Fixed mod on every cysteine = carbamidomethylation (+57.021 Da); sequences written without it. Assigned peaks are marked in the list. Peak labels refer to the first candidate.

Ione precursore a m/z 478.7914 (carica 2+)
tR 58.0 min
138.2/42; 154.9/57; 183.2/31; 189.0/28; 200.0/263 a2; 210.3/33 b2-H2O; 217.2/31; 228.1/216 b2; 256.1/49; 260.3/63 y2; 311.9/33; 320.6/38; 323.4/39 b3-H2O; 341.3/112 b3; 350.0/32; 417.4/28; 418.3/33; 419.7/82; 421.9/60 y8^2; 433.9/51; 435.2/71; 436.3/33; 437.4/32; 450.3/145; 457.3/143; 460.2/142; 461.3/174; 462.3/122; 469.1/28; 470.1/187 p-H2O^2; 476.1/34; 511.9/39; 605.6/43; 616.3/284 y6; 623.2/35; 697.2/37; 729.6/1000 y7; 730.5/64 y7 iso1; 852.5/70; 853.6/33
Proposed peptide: NLLDALGIK (probable)
Modified residues: none
Mass error: -2.1 ppm
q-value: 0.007
Order taken from the database: D4-G7, I8-K9

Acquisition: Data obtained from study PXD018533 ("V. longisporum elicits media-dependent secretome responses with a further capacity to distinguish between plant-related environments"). The sample derives from Verticillium longisporum. Sample conditions: strain: Vl43; material: culture supernatant (exoproteome); medium: simulated xylem medium; time: 4 days in test medium after 4 days pre-culture. enzyme=trypsin. Acquisition details: instrument LTQ Orbitrap Velos, fragmentation CID. Fragment masses are of low resolution, good to about 0.5 m/z.